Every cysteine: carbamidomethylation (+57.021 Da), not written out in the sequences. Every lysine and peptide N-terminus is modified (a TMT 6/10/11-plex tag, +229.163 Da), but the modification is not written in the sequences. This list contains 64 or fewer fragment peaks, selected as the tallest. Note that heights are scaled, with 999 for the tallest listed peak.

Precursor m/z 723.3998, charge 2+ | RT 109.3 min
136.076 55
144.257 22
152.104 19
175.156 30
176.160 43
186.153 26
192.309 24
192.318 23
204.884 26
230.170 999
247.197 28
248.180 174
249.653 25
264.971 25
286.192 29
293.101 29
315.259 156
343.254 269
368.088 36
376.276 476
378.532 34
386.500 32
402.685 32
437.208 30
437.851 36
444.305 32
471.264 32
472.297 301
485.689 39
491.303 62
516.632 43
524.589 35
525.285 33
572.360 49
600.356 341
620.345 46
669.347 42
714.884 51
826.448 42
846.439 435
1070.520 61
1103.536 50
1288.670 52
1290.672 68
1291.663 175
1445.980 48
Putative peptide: LEQPEEDK [near certain]
Modifications: only the fixed ones; Calculated mass: 1444.7815 Da; Matched intensity: 71%; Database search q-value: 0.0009; Protein match: Protein AF-17 (MLLT6, P55198); Stretches of unproven order: P4-E5
Matched peaks:
376.276	y1
491.303	y2
620.345	y3
846.439	y5
1103.536	y7
343.254	b1
472.297	b2
600.356	b3
826.448	b5
1070.520	b7
315.259	a1
444.305	a2
572.360	a3
714.884	precursor-NH3^2+
230.170	whole tag

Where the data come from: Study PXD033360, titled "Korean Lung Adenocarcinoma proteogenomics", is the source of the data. The material is from Homo sapiens. Sample conditions: material: lung tissue; clinical group: never-smoker lung adenocarcinoma without EGFR or ALK alteration; extract: tryptic peptides, high-pH reversed-phase fraction, global proteome; fraction: 14. Digestion of the proteins employed trypsin. Fragmentation by HCD; spectra measured on Q Exactive.